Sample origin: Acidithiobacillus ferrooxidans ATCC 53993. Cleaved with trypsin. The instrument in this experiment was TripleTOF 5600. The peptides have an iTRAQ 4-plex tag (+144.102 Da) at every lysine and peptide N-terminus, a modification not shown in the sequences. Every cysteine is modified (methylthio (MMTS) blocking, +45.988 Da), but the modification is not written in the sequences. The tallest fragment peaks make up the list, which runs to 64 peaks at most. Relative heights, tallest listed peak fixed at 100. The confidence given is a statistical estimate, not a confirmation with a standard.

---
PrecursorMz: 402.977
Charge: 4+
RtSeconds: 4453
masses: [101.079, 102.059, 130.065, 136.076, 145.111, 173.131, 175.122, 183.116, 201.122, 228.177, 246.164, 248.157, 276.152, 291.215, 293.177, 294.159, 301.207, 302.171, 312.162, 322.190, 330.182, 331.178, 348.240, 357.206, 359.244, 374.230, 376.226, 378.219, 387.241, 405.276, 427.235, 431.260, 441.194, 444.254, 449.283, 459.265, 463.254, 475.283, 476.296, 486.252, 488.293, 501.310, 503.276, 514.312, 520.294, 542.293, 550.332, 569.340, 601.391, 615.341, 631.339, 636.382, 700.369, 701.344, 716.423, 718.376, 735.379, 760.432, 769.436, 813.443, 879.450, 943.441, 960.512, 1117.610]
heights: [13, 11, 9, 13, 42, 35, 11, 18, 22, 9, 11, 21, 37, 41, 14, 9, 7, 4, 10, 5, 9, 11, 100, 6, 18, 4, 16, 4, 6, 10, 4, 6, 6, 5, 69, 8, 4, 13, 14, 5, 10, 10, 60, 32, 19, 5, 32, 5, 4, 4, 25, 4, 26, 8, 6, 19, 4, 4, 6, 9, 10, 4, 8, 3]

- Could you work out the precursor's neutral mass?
  Applying (m/z − 1.00728) × 4 yields 1607.879 Da.

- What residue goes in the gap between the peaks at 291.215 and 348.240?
  They sit 57.025 apart, and that matches glycine (G) (residue mass 57.021).

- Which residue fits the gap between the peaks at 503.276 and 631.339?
  The separation is 128.063, consistent with glutamine (Q) at residue mass 128.059.

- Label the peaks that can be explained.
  {"291.22": "y1 +K", "348.24": "y2 +G", "449.28": "y3 +T", "550.33": "y4 +T", "276.15": "b1 +M", "503.28": "b3 +QV", "631.34": "b4 +Q", "718.38": "b5 +S", "960.51": "b7 +LE", "760.43": "y6-H2O", "486.25": "b3-NH3", "700.37": "b5-H2O", "701.34": "b5-NH3", "813.44": "b6-H2O", "248.16": "a1", "475.28": "a3", "173.13": "SL-CO internal", "201.12": "SL internal", "302.17": "VTT internal", "145.11": "tag ion"}

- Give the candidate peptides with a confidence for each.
  1. MQVQSLEVTTGK (confidence 99%)

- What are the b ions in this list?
  b1, b3, b4, b5 and b7.

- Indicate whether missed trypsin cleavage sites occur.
  No, none.

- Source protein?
  Large ribosomal subunit protein uL4 (rplD, B5ELY0), residues 1 to 12.

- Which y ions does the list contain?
  y1, y2, y3 and y4.